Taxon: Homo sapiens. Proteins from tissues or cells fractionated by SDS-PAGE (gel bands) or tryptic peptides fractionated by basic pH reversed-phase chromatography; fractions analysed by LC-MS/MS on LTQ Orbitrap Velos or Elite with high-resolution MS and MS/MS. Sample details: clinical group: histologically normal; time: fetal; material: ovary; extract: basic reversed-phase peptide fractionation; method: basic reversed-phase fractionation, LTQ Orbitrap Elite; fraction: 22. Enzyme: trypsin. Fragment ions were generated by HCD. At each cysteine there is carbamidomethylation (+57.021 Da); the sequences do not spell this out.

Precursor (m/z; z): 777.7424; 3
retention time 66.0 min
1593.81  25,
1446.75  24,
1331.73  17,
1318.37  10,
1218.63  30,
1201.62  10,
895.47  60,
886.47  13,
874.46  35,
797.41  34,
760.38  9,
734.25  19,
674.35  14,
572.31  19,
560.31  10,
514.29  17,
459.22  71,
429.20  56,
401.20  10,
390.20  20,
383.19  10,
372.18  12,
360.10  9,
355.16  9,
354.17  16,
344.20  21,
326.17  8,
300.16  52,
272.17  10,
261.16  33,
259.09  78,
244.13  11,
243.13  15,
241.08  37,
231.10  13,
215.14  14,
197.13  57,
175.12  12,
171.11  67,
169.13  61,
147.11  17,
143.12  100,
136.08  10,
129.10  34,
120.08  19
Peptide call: GLEEIPVFDISEKTVNGIENK (prob. 99%)
Modified residues: none
Formula: C103H167N25O36
Monoisotopic mass: 2330.2006 Da
Precursor mass error: +2.1 ppm
Matched intensity: 90%
Protein match: Telomere-associated protein RIF1 (RIF1, Q5UIP0)
Protein positions: 2370-2390
Species: Homo sapiens
Precursor neutral mass: 2330.205 Da
Explained peaks: 147.11 -> y1, 261.16 -> y2, 390.20 -> y3, 560.31 -> y5, 674.35 -> y6, 874.46 -> y8, 1218.63 -> y11, 1331.73 -> y12, 1446.75 -> y13, 1593.81 -> y14, 797.41 -> y14^2, 895.47 -> y16^2, 171.11 -> b2, 300.16 -> b3, 429.20 -> b4, 886.47 -> b16^2, 129.10 -> y1-18, 244.13 -> y2-17, 1201.62 -> y11-17, 143.12 -> a2, 401.20 -> a4, 169.13 -> internal PV-28, 197.13 -> internal PV, 215.14 -> internal LE-28, 231.10 -> internal EE-28, 241.08 -> internal EE-18, 243.13 -> internal LE, 259.09 -> internal EE, 344.20 -> internal PVF, 354.17 -> internal LEE-18, 372.18 -> internal LEE, 459.22 -> internal PVFD, 572.31 -> internal PVFDI, 120.08 -> imm(F)